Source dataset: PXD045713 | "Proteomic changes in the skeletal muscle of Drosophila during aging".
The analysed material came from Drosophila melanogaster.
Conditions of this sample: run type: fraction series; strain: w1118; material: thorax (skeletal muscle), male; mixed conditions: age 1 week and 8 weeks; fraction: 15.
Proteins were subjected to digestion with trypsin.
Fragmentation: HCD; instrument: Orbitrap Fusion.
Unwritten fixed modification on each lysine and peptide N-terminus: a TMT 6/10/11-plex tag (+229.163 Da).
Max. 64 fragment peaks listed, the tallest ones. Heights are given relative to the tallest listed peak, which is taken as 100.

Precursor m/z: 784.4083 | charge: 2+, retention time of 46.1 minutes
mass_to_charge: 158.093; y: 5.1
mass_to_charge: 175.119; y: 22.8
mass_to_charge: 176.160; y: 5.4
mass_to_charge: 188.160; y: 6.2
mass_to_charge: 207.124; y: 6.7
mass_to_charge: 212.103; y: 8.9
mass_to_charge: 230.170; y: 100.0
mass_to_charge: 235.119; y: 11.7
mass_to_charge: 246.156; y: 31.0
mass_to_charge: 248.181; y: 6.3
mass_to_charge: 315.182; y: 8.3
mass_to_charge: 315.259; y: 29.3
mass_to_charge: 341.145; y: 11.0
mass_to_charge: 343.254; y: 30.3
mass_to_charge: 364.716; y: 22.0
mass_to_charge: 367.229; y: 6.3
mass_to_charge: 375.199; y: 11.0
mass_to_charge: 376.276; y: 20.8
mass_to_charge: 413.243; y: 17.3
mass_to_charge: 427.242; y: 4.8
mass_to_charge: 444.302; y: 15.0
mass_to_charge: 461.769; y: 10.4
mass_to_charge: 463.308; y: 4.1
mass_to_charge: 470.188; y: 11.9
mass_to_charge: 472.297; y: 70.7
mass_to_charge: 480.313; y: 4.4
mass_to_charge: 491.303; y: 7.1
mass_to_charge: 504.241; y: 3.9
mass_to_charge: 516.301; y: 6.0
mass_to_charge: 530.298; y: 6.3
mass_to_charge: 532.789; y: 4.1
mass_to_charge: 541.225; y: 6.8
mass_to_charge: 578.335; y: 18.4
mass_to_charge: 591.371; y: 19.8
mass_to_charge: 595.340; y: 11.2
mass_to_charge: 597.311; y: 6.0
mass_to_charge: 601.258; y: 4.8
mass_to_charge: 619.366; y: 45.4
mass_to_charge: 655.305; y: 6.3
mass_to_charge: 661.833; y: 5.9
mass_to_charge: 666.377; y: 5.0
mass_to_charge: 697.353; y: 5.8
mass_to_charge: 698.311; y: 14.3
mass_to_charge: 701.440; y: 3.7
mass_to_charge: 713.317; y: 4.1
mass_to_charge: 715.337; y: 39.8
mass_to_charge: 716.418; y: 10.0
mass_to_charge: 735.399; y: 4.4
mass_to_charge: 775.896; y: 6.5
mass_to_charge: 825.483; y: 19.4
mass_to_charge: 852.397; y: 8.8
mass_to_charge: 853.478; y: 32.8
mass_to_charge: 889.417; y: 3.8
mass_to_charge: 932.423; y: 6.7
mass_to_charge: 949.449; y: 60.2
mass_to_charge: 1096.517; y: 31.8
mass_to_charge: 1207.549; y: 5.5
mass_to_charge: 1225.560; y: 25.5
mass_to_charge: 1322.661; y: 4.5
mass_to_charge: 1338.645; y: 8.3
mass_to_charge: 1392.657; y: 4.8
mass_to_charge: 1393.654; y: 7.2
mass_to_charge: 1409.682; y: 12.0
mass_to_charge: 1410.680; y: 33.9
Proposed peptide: IEFPHPNEEAR
Estimated probability: 99%
PTMs: only the fixed ones; Elemental formula: C67[13C]4H107N18[15N]O21; Precursor error: +1.7 ppm; Bond coverage: 9 of 10; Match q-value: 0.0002; Precursor neutral mass: 1566.802 Da
Fragment matches: {"y1-NH3": 158.093, "y1": 175.119, "internal PH-CO": 207.124, "internal PN": 212.103, "intact tag": 230.170, "internal PH": 235.119, "y2": 246.156, "a1": 315.259, "internal PNE": 341.145, "b1": 343.254, "y3": 375.199, "b5++": 427.242, "a2": 444.302, "internal PNEE": 470.188, "b2": 472.297, "y4": 504.241, "b7++": 532.789, "internal PNEEA": 541.225, "a3": 591.371, "b8++": 597.311, "y5-NH3": 601.258, "b3": 619.366, "b9++": 661.833, "b10++": 697.353, "y6-NH3": 698.311, "y6": 715.337, "b4": 716.418, "precursor-NH3++": 775.896, "a5": 825.483, "y7": 852.397, "b5": 853.478, "y8-NH3": 932.423, "y8": 949.449, "y9": 1096.517, "y10-H2O": 1207.549, "y10": 1225.560, "b9": 1322.661}